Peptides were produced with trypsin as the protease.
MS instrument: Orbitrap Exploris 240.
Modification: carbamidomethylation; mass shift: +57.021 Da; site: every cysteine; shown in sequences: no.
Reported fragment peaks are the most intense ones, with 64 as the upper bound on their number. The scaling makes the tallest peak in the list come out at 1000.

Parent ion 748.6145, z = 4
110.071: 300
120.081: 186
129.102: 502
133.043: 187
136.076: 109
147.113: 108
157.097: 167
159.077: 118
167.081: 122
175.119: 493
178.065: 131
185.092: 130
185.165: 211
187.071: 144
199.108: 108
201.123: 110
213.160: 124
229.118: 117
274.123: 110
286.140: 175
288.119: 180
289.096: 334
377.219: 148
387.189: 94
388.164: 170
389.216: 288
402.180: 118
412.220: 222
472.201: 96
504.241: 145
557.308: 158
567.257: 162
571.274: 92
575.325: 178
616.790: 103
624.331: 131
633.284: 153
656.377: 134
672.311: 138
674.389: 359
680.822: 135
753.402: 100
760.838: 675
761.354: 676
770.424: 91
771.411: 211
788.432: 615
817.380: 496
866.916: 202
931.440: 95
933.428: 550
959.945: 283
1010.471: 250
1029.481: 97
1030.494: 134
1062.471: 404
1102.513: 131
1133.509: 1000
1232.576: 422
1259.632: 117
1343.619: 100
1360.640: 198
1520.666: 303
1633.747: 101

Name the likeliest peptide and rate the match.
KTFPTVNPSTGEVICQVAEGDKEDVDR
Assignment confidence: 99%

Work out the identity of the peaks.
120.081 (immonium F); 133.043 (immonium C(cam)); 157.097 (internal-PS-CO); 159.077 (internal-TG); 167.081 (internal-PS-H2O); 175.119 (y1); 185.092 (internal-PS); 185.165 (internal-VI-CO); 187.071 (internal-GE); 199.108 (internal-PT); 201.123 (internal-TV); 213.160 (internal-VI); 229.118 (internal-EV); 274.123 (internal-IC); 286.140 (internal-PST); 288.119 (internal-TGE); 289.096 (internal-CQ); 377.219 (b3); 387.189 (internal-TGEV); 388.164 (internal-CQV); 389.216 (y3); 402.180 (internal-ICQ); 412.220 (internal-PTVN); 472.201 (internal-PSTGE); 504.241 (y4); 557.308 (b5-H2O); 567.257 (y10²⁺); 571.274 (internal-PSTGEV); 575.325 (b5); 616.790 (y11²⁺); 633.284 (y5); 656.377 (b6-H2O); 672.311 (y12-NH3²⁺); 674.389 (b6); 680.822 (y12²⁺); 760.838 (y13²⁺); 770.424 (b7-H2O); 771.411 (b7-NH3); 788.432 (b7); 817.380 (y14²⁺); 866.916 (y15²⁺); 931.440 (y16²⁺); 933.428 (y8); 959.945 (y17²⁺); 1010.471 (y18²⁺); 1062.471 (y9); 1102.513 (y20²⁺); 1133.509 (y10); 1232.576 (y11); 1259.632 (b12); 1343.619 (y12-NH3); 1360.640 (y12); 1520.666 (y13); 1633.747 (y14)

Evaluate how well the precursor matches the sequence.
From the calculated m/z, 748.6146, an error of -0.1 ppm follows.

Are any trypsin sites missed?
2 altogether: after K1 and K22.

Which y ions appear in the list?
y1, y3, y4, y5, y8, y9, y10, y11, y12, y13, y14, y15, y16, y17, y18 and y20.

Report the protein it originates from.
aldehyde dehydrogenase (NAD(+)) (ALDH2, A0A5F9DBD2), residues 56 to 82.